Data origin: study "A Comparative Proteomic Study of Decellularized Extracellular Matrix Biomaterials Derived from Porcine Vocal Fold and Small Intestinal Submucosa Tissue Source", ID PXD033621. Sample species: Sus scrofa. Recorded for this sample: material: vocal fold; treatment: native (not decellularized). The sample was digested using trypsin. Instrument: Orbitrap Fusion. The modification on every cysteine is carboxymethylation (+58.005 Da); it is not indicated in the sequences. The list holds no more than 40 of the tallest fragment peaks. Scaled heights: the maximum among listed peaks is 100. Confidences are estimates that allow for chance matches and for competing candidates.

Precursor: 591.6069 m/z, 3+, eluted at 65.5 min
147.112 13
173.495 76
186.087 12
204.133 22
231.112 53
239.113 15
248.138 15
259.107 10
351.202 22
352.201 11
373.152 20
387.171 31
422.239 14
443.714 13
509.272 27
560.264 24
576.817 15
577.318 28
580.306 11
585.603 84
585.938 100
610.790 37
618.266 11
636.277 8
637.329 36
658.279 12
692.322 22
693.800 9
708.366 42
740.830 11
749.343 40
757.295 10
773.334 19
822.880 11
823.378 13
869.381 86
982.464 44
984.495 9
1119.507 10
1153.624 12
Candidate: QFNYTHICAGASAFGK, 0.99
Modifications: only the fixed ones | Molecular formula: C79H113N21O24S | Theoretical neutral mass: 1771.7988 Da | Bonds covered: 15 of 15 | Order taken from the database: none
Fragment matches: y1 = 147.112; y2 = 204.133; internal-TH = 239.113; a2 = 248.138; b2-NH3 = 259.107; y3 = 351.202; b3-NH3 = 373.152; b6-H2O++ = 387.171; y4 = 422.239; b7-H2O++ = 443.714; y5 = 509.272; y11++ = 560.264; y6 = 580.306; prec-H2O+++ = 585.603; prec-H2O+++ M+1 = 585.938; y12++ = 610.790; b5-H2O = 636.277; y7 = 637.329; y13++ = 692.322; y8 = 708.366; y14-NH3++ = 740.830; y14++ = 749.343; b6-H2O = 773.334; y15++ = 822.880; y15++ M+1 = 823.378; y9 = 869.381; y10 = 982.464